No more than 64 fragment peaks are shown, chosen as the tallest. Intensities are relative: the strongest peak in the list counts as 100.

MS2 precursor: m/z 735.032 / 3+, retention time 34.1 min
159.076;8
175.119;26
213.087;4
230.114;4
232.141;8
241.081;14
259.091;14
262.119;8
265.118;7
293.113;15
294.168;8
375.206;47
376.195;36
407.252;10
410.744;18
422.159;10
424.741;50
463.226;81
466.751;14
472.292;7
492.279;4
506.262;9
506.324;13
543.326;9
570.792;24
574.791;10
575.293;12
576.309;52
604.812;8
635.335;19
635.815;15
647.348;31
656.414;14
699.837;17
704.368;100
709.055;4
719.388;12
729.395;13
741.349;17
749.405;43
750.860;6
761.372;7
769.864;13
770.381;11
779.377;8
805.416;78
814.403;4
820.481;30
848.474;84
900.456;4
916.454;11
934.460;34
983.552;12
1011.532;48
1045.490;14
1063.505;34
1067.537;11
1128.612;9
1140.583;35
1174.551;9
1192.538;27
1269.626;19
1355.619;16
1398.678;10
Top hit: RHLVENVYEEETGALSGSGR
P(correct): 99%
Could also be: none close
Mods: none
Formula: C92H147N29O34
From protein: Uncharacterized protein (FRAAL4662, Q0RGT2)
Observed mass: 2202.074 Da
Stretches of unproven order: R1-H2, E5-N6, G17-S18
Assignments: 175.119 -> y1, 232.141 -> y2, 376.195 -> y4, 463.226 -> y5, 576.309 -> y6, 647.348 -> y7, 704.368 -> y8, 805.416 -> y9, 934.460 -> y10, 1063.505 -> y11, 1192.538 -> y12, 1355.619 -> y13, 294.168 -> b2, 407.252 -> b3, 506.324 -> b4, 749.405 -> b6, 375.206 -> b6^2+, 848.474 -> b7, 424.741 -> b7^2+, 1011.532 -> b8, 1140.583 -> b9, 570.792 -> b9^2+, 1269.626 -> b10, 1398.678 -> b11, 699.837 -> b11^2+, 916.454 -> y10-18, 1045.490 -> y11-18, 741.349 -> b12-18^2+, 769.864 -> b13-18^2+, 820.481 -> a7, 159.076 -> int(TG), 230.114 -> int(TGA), 241.081 -> int(EE-18), 259.091 -> int(EE), 265.118 -> int(YE-28), 293.113 -> int(YE), 422.159 -> int(YEE)

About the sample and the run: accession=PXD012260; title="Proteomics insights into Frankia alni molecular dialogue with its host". The specimen is from Frankia alni ACN14a. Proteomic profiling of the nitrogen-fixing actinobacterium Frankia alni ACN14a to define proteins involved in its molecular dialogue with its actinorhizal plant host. The sample was digested using trypsin. Spectra were acquired on Q Exactive.